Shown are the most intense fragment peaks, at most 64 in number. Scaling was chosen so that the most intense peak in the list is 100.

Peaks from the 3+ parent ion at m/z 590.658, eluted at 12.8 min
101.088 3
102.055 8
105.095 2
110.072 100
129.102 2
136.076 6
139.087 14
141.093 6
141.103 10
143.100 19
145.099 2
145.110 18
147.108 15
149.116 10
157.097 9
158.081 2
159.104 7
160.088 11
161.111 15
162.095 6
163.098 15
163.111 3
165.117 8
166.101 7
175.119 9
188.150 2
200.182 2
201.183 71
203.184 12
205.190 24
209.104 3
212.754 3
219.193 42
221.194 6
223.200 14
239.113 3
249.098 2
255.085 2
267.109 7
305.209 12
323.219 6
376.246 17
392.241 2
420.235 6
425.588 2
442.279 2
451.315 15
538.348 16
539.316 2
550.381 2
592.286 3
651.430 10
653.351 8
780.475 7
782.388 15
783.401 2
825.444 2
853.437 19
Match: [+304.2054]-AYNEAHEISK[+304.2054] (very high, 99%)
PTMs: an iTRAQ 8-plex tag on the N-terminus and an iTRAQ 8-plex tag on K10; Formula: C64[13C]14H124N20[15N]2O24; Intensity explained: 36%; Cleavages seen: 9 of 9; Protein match: 3-monooxygenase/tryptophan 5-monooxygenase activation protein, gamma polypeptide 2 (A0A3Q1GPI7); Position in protein: 153-162; Organism: Acanthochromis polyacanthus; Measured neutral mass: 1768.952 Da; Order not shown by the fragments: none
Fragment assignments:
- 102.055: immonium E
- 110.072: immonium H
- 136.076: immonium Y
- 305.209: intact tag
- 376.246: b1
- 451.315: y1
- 538.348: y2
- 539.316: b2
- 651.430: y3
- 653.351: b3
- 780.475: y4
- 782.388: b4
- 853.437: b5

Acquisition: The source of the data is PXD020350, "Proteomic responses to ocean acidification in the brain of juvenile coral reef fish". Source species: Acanthochromis polyacanthus. Sample conditions: material: whole brain; time: juvenile, 5 weeks old; extract: protein, tryptic peptides, SCX fractionated; mixed channels: control and elevated CO2 (short-term, long-term, inter-generational) for sensitive and tolerant parental phenotypes. Peptides were produced with trypsin as the protease. MS used: Q Exactive HF.